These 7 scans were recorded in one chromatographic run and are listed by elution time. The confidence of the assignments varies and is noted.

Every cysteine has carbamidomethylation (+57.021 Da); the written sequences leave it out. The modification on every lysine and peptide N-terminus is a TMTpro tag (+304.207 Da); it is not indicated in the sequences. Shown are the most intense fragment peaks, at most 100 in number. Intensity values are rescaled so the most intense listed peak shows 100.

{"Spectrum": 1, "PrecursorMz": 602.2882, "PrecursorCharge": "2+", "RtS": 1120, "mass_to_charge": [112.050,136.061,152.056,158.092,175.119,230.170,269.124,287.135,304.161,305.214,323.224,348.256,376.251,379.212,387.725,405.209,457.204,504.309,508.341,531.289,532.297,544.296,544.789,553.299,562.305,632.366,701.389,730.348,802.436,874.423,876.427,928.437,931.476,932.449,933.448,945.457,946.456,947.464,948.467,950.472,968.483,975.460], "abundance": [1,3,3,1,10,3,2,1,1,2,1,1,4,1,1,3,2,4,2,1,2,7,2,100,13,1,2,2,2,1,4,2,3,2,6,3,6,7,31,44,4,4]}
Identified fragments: 158.092 is y1-NH3, 175.119 is y1, 287.135 is y2-NH3, 304.161 is y2, 305.214 is tag ion, 348.256 is a1, 376.251 is b1, 405.209 is y3, 504.309 is b2, 553.299 is parent-H3PO4++, 632.366 is b3, 701.389 is b4-H3PO4, 730.348 is y6-H3PO4, 802.436 is b5-H3PO4, 931.476 is b6-H3PO4
Putative IDs:
  AQQS[+79.9663]TER (firm, 98%)
Monoisotopic mass: 1202.5617 Da

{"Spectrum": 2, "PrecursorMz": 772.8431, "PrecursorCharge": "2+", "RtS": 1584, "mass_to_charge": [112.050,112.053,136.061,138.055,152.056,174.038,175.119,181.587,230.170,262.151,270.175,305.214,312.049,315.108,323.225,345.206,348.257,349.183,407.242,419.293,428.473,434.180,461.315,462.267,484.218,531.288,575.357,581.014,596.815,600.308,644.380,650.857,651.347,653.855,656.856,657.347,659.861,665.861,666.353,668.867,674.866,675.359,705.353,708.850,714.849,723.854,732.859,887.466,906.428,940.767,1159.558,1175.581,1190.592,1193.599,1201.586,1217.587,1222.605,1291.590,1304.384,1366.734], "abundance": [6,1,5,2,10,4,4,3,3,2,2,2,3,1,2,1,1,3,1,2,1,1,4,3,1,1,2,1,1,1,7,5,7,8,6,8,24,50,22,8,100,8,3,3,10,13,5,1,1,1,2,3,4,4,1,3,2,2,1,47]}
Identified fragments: 175.119 is y1, 262.151 is y2, 305.214 is tag ion, 349.183 is y3, 461.315 is b1, 462.267 is y4, 531.288 is y5-H3PO4, 575.357 is b2, 644.380 is b3-H3PO4, 705.353 is y7-H3PO4, 723.854 is parent-H3PO4++
Putative IDs:
  RNS[+79.9663]SSS[+79.9663]LSSR (fair, 65%)
  RNS[+79.9663]SS[+79.9663]SLSSR (speculative, 15%)
  RNS[+79.9663]S[+79.9663]SSLSSR (speculative, 10%)

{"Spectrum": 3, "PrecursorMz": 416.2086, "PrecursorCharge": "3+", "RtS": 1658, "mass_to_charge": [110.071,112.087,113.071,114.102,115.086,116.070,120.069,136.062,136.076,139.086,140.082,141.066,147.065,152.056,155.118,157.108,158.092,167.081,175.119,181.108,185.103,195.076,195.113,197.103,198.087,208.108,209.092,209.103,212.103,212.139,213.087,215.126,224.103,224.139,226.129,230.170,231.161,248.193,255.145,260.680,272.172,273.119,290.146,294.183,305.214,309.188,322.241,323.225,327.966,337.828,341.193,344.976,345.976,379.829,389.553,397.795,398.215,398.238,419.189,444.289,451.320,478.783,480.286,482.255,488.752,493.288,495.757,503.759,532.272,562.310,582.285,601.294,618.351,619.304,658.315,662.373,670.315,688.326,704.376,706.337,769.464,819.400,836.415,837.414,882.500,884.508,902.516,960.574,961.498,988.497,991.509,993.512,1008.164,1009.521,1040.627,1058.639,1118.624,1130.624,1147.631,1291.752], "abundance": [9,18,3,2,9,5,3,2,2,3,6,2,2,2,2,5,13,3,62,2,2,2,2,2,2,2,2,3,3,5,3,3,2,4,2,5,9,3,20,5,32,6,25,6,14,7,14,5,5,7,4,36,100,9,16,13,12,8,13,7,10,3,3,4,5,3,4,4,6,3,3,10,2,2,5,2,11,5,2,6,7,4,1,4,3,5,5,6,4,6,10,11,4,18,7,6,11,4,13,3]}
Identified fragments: 112.087 is Imm-R-NH3, 157.108 is y1-H2O, 158.092 is y1-NH3, 175.119 is y1, 231.161 is b1++, 273.119 is y2-NH3, 290.146 is y2, 305.214 is tag ion, 309.188 is b3-H3PO4++, 419.189 is y3, 532.272 is y4, 601.294 is y5-H2O, 619.304 is y5, 688.326 is y6-H3PO4
Putative IDs:
  RS[+79.9663]SLEDR (tentative, 50%)
  RSS[+79.9663]LEDR (tentative, 45%)

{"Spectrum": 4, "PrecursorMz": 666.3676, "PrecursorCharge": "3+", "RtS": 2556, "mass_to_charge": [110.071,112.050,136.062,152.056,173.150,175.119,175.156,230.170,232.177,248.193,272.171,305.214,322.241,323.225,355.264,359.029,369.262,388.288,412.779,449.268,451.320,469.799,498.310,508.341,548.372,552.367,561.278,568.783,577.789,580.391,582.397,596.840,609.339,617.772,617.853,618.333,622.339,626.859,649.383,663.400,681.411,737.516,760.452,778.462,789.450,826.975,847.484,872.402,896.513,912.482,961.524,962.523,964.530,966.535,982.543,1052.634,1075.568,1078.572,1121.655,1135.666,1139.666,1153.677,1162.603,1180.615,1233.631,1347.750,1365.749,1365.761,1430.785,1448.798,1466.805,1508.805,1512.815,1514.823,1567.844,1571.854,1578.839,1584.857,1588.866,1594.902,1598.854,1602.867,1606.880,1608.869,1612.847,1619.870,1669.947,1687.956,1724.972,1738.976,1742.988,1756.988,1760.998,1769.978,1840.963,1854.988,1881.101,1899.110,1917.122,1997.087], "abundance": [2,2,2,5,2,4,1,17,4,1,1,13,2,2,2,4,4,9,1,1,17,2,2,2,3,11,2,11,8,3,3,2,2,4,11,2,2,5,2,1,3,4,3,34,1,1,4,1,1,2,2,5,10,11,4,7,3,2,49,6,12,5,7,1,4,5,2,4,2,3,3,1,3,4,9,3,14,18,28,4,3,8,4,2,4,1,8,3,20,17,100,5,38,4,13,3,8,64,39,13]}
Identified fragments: 305.214 is tag ion, 369.262 is b1++, 412.779 is b2++, 451.320 is y1, 469.799 is b4++, 498.310 is b5++, 552.367 is y2, 663.400 is y3-H2O, 681.411 is y3, 737.516 is b1, 760.452 is y4-H2O, 778.462 is y4, 847.484 is y5-H3PO4, 961.524 is y7-H3PO4, 1052.634 is b6, 1075.568 is y9-H3PO4, 1121.655 is b7-H3PO4, 1162.603 is y10-H3PO4, 1347.750 is b9-H3PO4, 1448.798 is b10-H3PO4, 1997.087 is parent
Putative IDs:
  KSGGGGS[+79.9663]PETK (firm, 99%)
Monoisotopic mass: 1996.0812 Da

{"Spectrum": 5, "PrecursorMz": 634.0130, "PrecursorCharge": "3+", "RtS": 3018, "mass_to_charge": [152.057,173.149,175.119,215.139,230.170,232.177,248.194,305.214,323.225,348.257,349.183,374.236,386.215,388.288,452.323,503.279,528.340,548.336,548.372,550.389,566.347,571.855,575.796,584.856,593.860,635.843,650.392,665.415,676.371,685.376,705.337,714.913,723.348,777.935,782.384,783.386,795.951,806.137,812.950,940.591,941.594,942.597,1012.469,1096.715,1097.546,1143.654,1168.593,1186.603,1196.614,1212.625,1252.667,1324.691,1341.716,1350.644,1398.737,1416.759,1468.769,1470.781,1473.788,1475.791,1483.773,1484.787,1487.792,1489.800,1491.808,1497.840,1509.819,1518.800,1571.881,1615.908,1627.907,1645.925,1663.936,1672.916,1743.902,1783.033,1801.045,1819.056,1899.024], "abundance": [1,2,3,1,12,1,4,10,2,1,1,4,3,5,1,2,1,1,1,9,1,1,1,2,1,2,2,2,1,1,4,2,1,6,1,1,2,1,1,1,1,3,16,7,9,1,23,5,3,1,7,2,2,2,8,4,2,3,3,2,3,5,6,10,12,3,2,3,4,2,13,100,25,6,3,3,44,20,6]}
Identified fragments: 305.214 is tag ion, 503.279 is b2-H3PO4, 550.389 is y2, 650.392 is y6++, 665.415 is y3, 676.371 is b7-H3PO4++, 705.337 is b4-H3PO4, 714.913 is y7++, 1252.667 is b6-H3PO4, 1350.644 is b6
Putative IDs:
  S[+79.9663]ESDKDVK (good, 90%)
Monoisotopic mass: 1899.0172 Da

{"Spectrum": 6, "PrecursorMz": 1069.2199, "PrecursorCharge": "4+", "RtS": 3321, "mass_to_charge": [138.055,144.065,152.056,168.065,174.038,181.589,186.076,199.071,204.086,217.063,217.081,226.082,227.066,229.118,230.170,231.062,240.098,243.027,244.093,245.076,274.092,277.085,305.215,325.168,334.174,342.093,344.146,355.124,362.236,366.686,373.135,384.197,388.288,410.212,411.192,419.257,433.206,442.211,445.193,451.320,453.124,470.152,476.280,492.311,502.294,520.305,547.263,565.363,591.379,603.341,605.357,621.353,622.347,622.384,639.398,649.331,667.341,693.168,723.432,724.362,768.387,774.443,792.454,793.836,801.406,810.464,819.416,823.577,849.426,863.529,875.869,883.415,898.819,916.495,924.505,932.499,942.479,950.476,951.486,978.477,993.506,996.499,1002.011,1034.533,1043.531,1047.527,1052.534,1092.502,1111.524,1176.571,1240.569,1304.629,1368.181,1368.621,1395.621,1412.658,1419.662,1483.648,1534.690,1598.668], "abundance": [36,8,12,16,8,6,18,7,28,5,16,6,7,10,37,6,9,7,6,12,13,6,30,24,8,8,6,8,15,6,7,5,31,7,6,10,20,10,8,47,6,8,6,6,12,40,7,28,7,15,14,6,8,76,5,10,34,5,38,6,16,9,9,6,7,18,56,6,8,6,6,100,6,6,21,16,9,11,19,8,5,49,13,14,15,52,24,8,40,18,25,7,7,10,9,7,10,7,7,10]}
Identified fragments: 199.071 is TD-H2O internal, 217.081 is TD internal, 227.066 is DE-H2O internal, 229.118 is DL internal, 231.062 is DD internal, 244.093 is QD internal, 245.076 is DE internal, 277.085 is M[+15.9949]E internal, 305.215 is tag ion, 344.146 is DLD internal, 355.124 is DEQ-H2O internal, 362.236 is b1, 373.135 is DEQ internal, 419.257 is b2, 445.193 is TDLD internal, 451.320 is y1, 492.311 is a3, 502.294 is b3-H2O, 520.305 is b3, 565.363 is y2, 591.379 is TGK internal, 603.341 is b4-CH4SO, 605.357 is y3-NH3, 622.384 is y3, 649.331 is b4-H2O, 667.341 is b4, 723.432 is y4, 768.387 is b5, 792.454 is y5-H2O, 810.464 is y5, 819.416 is b6-CH4SO, 883.415 is b6, 924.505 is y6, 932.499 is b7-CH4SO, 942.479 is y12-H2O++, 951.486 is y12++, 993.506 is y13-NH3++, 996.499 is b7, 1002.011 is y13++, 1043.531 is y14-H2O++, 1047.527 is b8-CH4SO, 1052.534 is y14++, 1111.524 is b8, 1176.571 is b9-CH4SO, 1240.569 is b9, 1304.629 is b10-CH4SO, 1368.621 is b10, 1395.621 is y10-NH3, 1412.658 is y10, 1419.662 is b11-CH4SO, 1483.648 is b11, 1534.690 is b12-CH4SO, 1598.668 is b12
Putative IDs:
  GGTM[+15.9949]TDLDEQDDES[+79.9663]M[+15.9949]ETTGKDEDENSTGNK (fair, 70%)
  GGTM[+15.9949]TDLDEQDDESM[+15.9949]ET[+79.9663]TGKDEDENSTGNK (speculative, 25%)

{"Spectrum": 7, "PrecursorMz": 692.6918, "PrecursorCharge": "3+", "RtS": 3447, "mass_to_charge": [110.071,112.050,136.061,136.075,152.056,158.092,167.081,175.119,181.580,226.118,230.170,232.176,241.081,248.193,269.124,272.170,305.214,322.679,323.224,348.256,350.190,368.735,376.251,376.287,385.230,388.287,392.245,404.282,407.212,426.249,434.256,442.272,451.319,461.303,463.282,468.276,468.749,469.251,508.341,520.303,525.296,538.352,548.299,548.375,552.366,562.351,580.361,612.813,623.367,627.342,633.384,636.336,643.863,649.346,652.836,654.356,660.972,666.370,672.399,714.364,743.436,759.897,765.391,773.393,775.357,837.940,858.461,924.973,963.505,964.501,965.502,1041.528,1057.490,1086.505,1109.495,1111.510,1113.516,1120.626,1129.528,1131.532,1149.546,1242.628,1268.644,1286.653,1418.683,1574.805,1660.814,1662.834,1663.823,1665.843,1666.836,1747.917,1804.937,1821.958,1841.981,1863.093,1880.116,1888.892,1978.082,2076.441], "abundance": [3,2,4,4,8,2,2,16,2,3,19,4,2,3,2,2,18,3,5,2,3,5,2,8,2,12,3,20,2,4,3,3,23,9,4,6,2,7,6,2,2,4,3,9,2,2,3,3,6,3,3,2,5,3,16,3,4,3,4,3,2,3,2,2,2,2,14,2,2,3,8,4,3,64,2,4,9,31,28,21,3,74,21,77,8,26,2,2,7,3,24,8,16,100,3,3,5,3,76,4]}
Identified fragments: 269.124 is GPN internal, 305.214 is tag ion, 368.735 is y3++, 376.287 is a1, 404.282 is b1, 426.249 is y4++, 451.319 is y1, 461.303 is b2, 562.351 is y2-H2O, 580.361 is y2, 672.399 is b4, 743.436 is b5, 858.461 is b6, 1120.626 is y7-H3PO4, 1242.628 is b10-H3PO4, 1574.805 is y12-H3PO4
Putative IDs:
  VGPNADSLS[+79.9663]DREK (fair, 70%)
  VGPNADS[+79.9663]LSDREK (speculative, 30%)

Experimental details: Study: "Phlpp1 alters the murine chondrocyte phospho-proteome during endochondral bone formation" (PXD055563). Sample source (organism): Mus musculus. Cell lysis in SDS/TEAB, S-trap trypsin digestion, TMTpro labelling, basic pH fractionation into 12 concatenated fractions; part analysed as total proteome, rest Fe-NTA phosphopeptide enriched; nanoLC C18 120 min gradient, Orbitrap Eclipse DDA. Sample conditions: material: chondrocytes; extract: phosphopeptide enriched (Fe-NTA); fraction: 05. Proteolysis was carried out with trypsin.